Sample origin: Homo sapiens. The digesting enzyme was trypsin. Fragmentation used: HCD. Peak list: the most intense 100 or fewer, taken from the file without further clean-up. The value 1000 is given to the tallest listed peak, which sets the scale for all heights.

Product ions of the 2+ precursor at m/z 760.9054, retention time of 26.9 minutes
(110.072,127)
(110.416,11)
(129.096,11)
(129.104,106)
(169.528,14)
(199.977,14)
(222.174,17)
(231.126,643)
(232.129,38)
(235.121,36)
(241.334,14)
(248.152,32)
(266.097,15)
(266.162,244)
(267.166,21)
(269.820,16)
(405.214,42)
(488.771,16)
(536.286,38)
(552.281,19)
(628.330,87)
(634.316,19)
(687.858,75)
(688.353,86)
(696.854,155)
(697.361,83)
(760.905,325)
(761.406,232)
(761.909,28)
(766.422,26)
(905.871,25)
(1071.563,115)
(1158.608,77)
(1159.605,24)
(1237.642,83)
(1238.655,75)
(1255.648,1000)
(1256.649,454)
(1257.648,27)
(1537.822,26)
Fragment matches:
- y4, 405.214
- y5 +F, 552.281
- y7 +TL, 766.422
- y10 +PAH, 1071.563
- y10++, 536.286
- y11 +S, 1158.608
- y12 +P, 1255.648
- y12++, 628.330
- y13++ +H, 696.854
- b2 +KH, 266.162
- b13++, 687.858
- y1-H2O, 129.104
- y12-H2O, 1237.642
- y13-NH3++, 688.353
- b2-H2O, 248.152
- prec++, 760.905
- int(HP), 235.121
- H immonium, 110.072
- b2 isotope, 267.166
- y13++ isotope, 697.361
- prec++ isotope, 761.406
- prec++ 2nd isotope, 761.909
- y11 isotope, 1159.605
- y12-H2O isotope, 1238.655
- y12 isotope, 1256.649
- y12 2nd isotope, 1257.648
Peptide matches:
  KHPSPAHTLFSGNK (confident, 99%)
Mods: none; Theoretical neutral mass: 1519.7896 Da; Precursor mass error: +4.4 ppm; Explained intensity: 80%; Bonds covered: 8 of 13; Protein match: Protein N-terminal asparagine amidohydrolase (NTAN1, Q96AB6); Position in protein: 277-290; Protein's organism: Homo sapiens; Observed mass: 1519.796 Da; Order not fixed by the main ion series: P5-H7, T8-L9, S11-N13